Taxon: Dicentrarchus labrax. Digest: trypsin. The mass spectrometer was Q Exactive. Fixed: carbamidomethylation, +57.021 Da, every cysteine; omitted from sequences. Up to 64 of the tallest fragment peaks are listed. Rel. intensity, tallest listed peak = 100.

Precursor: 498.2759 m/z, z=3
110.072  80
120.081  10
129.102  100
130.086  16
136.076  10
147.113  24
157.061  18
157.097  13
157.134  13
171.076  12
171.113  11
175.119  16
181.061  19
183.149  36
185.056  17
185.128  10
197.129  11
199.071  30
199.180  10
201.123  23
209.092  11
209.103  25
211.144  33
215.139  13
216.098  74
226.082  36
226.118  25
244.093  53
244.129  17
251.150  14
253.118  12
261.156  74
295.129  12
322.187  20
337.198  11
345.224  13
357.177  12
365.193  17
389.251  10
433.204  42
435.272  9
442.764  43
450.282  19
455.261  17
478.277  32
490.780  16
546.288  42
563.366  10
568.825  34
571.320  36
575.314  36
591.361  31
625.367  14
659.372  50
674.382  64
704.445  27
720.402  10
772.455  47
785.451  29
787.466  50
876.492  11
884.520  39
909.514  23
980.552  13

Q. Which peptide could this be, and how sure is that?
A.
1) NELGVAHLLLGDNK [confident, 99%]

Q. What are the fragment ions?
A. 147.113 y1, 261.156 y2, 433.204 y4, 546.288 y5, 659.372 y6, 772.455 y7, 909.514 y8, 455.261 y8++, 980.552 y9, 490.780 y9++, 568.825 y11++, 625.367 y12++, 244.093 b2, 357.177 b3, 129.102 y1-H2O, 130.086 y1-NH3, 244.129 y2-NH3, 226.082 b2-H2O, 216.098 a2, 157.097 internal-GV, 171.113 internal-LG, 209.103 internal-AH, 251.150 internal-HL, 322.187 internal-AHL, 365.193 internal-GVAH, 435.272 internal-AHLL, 110.072 immonium H

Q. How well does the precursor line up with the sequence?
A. The mass error is +0.9 ppm, as the calculated m/z is 498.2755.

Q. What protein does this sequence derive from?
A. Aspartyl/asparaginyl beta-hydroxylase (unm_hu7910, A0A8P4GI56), residues 444 to 457.